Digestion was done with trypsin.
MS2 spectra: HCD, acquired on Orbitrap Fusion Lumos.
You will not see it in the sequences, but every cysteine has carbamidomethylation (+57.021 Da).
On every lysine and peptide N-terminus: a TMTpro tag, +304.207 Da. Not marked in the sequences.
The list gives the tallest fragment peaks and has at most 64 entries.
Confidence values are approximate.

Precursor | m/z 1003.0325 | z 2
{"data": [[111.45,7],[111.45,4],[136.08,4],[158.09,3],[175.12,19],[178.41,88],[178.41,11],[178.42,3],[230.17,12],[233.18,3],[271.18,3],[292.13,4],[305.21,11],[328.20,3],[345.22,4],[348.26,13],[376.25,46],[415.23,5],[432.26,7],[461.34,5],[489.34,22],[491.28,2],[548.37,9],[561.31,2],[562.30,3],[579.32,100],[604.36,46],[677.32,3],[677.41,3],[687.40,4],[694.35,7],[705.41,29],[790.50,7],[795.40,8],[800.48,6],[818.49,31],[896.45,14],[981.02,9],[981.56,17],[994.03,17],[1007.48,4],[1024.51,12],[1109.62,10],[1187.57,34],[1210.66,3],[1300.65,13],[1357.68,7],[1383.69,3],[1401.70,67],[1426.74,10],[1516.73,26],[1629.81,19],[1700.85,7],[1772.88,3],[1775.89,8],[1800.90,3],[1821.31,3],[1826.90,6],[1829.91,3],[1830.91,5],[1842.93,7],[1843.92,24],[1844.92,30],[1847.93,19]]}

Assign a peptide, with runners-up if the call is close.
AIDTIYQTTDFSGIR
Confidence: 99%

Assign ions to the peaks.
y1 at 175.12, y3 at 345.22, y4 at 432.26, y5 at 579.32, y6 at 694.35, y7 at 795.40, y8 at 896.45, y9 at 1024.51, y10 at 1187.57, y11 at 1300.65, y12 at 1401.70, y13 at 1516.73, y14 at 1629.81, b1 at 376.25, b2 at 489.34, b3 at 604.36, b4 at 705.41, b5 at 818.49, b6 at 981.56, b7 at 1109.62, b8 at 1210.66, b10 at 1426.74, y1-17 at 158.09, y2-17 at 271.18, y3-17 at 328.20, y4-17 at 415.23, y5-18 at 561.31, y5-17 at 562.30, y6-17 at 677.32, y9-17 at 1007.48, y12-18 at 1383.69, b4-18 at 687.40, b5-18 at 800.48, a1 at 348.26, a2 at 461.34, a4 at 677.41, a5 at 790.50, precursor-18(2+) at 994.03, internal YQ at 292.13, immonium Y at 136.08, cleaved tag at 305.21

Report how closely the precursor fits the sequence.
Theoretical m/z = 1003.0317, thus error = +0.8 ppm.

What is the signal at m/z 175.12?
m/z: 175.12 | Ion: y1 | Description: the last residue (R), charge 1+